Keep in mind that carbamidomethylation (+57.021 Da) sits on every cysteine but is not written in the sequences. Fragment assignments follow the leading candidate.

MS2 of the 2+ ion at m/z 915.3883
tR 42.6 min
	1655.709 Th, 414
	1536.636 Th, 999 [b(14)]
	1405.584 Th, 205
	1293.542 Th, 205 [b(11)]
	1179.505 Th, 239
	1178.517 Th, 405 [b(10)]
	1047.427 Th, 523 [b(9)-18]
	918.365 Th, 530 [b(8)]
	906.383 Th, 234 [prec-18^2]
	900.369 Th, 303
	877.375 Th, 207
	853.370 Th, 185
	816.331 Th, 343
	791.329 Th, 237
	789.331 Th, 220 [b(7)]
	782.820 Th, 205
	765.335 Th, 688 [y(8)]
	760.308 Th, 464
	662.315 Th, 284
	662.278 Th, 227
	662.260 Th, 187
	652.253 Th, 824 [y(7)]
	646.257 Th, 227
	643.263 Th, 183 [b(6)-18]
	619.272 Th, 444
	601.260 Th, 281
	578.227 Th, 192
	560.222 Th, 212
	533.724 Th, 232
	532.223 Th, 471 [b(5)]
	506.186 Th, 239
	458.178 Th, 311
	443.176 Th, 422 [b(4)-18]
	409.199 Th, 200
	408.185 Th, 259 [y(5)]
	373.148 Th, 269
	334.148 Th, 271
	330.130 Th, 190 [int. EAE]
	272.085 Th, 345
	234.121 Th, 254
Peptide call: ETTEAEQEFLDEGGFAG
ID confidence: secure, 99%
Calculated monoisotopic mass: 1828.7639 Da
Precursor error: -1.0 ppm
Cleavages seen: 8 of 16
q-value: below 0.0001
Organism: Caulobacter vibrioides

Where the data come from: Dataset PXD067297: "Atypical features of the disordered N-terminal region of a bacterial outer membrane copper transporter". Sampled organism(s): Caulobacter vibrioides NA1000. The sample: strain: NA1000; medium: PYE. Digestion was done with trypsin. Spectrometer: timsTOF Pro.